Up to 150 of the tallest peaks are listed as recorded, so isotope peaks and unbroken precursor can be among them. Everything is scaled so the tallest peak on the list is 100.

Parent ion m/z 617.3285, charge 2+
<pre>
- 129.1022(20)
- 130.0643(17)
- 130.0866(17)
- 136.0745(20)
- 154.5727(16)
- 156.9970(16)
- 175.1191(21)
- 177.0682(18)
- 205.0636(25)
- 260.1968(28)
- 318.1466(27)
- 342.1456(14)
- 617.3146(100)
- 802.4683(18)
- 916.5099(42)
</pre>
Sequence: M[+15.9949]GINVNTLDLK
Estimated probability: 0.90
Formula: C52H92N14O18S; Error: -0.8 ppm; Explained intensity: 49%; Cleavages seen: 4 of 10; Measured neutral mass: 1232.642 Da; Stretches of unproven order: M1-G2, V5-D9, L10-K11
Peak assignments: 129.1022 = y1-H2O | 130.0866 = y1-NH3 | 177.0682 = a2 | 205.0636 = b2 | 260.1968 = y2 | 318.1466 = b3 | 802.4683 = y7 | 916.5099 = y8

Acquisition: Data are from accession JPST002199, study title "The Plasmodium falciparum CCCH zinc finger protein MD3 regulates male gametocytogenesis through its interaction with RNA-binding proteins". Sample details: organism: Plasmodium falciparum. The peptides result from digestion with trypsin. The data were collected using HCD fragmentation.